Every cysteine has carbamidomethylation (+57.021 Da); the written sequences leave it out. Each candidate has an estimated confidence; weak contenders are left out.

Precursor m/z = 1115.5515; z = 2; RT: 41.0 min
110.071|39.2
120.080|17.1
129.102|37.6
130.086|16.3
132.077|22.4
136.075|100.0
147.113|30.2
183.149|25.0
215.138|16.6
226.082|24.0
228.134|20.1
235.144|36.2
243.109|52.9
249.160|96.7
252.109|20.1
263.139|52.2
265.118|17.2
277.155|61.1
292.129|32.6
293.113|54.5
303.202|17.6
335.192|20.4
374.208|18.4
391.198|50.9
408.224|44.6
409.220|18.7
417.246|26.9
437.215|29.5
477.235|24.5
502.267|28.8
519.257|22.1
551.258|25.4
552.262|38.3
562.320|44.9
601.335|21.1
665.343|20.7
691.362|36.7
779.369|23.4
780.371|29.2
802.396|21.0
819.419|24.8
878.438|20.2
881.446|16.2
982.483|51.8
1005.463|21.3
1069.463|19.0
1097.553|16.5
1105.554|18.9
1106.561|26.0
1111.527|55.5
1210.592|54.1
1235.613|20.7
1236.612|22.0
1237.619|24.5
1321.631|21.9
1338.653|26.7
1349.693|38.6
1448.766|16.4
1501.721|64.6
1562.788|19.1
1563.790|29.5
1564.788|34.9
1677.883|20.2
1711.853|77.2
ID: YINQPIYQVEYQEGGLTSK
Confidence in the match: confident, 99%
Competing matches: -
Calculated monoisotopic mass: 2229.0954 Da
Share of listed intensity explained: 57%
Cleavages seen: 13 of 18
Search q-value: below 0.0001
Precursor neutral mass: 2229.088 Da
Identified fragments:
129.102: y1-H2O
130.086: y1-NH3
136.075: imm Y
147.113: y1
215.138: LT internal
228.134: IN internal
243.109: NQ internal
249.160: a2
265.118: EY-CO internal
277.155: b2
292.129: YQ internal
293.113: EY internal
335.192: y3
374.208: PIY internal
391.198: b3
502.267: QPIY internal
519.257: b4
562.320: y6
601.335: PIYQV internal
691.362: y7
802.396: y8-NH3
819.419: y8
982.483: y9
1111.527: y10
1210.592: y11
1321.631: y12-NH3
1338.653: y12
1501.721: y13
1711.853: y15

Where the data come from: The sample was taken from Prevotella intermedia ATCC 25611 = DSM 20706. Sample details: strain: ATCC 25611; medium: brain-heart infusion and tryptic soy broth with hemin, vitamin K and cysteine; time: 24 h growth. The enzyme used for digestion was trypsin. The instrument in this experiment was Orbitrap Fusion Lumos.